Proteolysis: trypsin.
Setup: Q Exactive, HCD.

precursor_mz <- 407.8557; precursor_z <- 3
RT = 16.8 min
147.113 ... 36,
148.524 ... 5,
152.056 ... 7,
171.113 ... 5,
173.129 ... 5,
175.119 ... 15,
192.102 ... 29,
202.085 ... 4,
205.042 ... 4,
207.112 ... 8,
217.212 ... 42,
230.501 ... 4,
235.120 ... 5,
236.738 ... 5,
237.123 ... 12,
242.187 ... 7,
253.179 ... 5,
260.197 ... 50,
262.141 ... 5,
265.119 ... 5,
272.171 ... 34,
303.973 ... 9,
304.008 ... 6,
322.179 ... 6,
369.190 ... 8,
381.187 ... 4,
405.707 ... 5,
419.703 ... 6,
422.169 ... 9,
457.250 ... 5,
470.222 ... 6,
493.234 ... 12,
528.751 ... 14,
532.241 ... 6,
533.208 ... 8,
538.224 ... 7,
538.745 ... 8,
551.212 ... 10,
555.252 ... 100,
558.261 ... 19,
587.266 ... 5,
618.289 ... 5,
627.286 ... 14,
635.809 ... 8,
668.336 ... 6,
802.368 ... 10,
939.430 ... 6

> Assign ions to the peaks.
y1 147.11
y2 262.14
y3 422.17
y4 551.21
y8(2+) 532.24
b5 558.26
b9(2+) 538.22
y4-18 533.21

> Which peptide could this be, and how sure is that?
#1 SARQDLEC(+57.02)DK, very high, 99%

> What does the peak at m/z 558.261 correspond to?
m/z 558.261 corresponds to b5, i.e. the first 5 residues (SARQD), charge 1+.

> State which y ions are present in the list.
y1, y2, y3, y4 and y8.